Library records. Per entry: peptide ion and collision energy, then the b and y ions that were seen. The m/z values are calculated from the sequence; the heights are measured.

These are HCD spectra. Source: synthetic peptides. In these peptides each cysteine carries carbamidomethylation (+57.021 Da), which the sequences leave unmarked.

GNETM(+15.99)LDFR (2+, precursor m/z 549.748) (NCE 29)
172.072 47 b2
175.119 11 y1
301.114 15 b3
322.187 100 y2
349.171 6 y5 2+
399.694 9 y6 2+
402.162 5 b4
437.214 39 y3
464.216 3 y7 2+
521.237 2 y8 2+
549.197 2 b5
550.298 61 y4
697.334 52 y5
777.308 2 b7
798.381 70 y6
927.424 32 y7

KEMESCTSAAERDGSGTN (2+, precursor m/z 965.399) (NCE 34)
133.061 16 y1
234.108 16 y2
258.145 26 b2
389.185 46 b3
435.183 14 y5
518.228 44 b4
706.311 56 y7
748.311 34 b13 2+
765.291 23 b6
835.354 43 y8
848.849 30 b16 2+
899.373 39 b17 2+
906.391 70 y9
977.428 61 y10
1064.460 100 y11
1165.508 70 y12
1325.539 43 y13
1412.571 67 y14

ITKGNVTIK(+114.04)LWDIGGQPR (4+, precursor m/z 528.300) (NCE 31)
175.119 2 y1
215.139 4 b2
257.640 2 y5 2+
272.172 12 y2
314.182 3 y6 2+
357.711 4 b7 2+
400.230 3 y3
457.252 13 y4
514.273 100 y5
535.322 3 b9 2+
591.864 3 b10 2+
613.367 13 b6
627.357 20 y6
642.346 9 y10 2+
666.369 2 y17 3+
684.904 1 b11 2+
698.888 6 y11 2+
714.414 10 b7
742.384 22 y7
749.412 1 y12 2+
827.499 5 b8
884.479 1 y15 2+
928.464 12 y8
1041.548 7 y9
1069.636 3 b9

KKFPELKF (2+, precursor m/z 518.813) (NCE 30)
166.086 34 y1
257.197 37 b2
294.181 49 y2
372.226 5 b6 2+
404.266 46 b3
407.265 32 y3
436.274 100 b7 2+
454.766 12 y7 2+
536.308 5 y4
630.361 27 b5
633.361 76 y5
743.445 71 b6
780.429 73 y6
871.540 12 b7
908.524 44 y7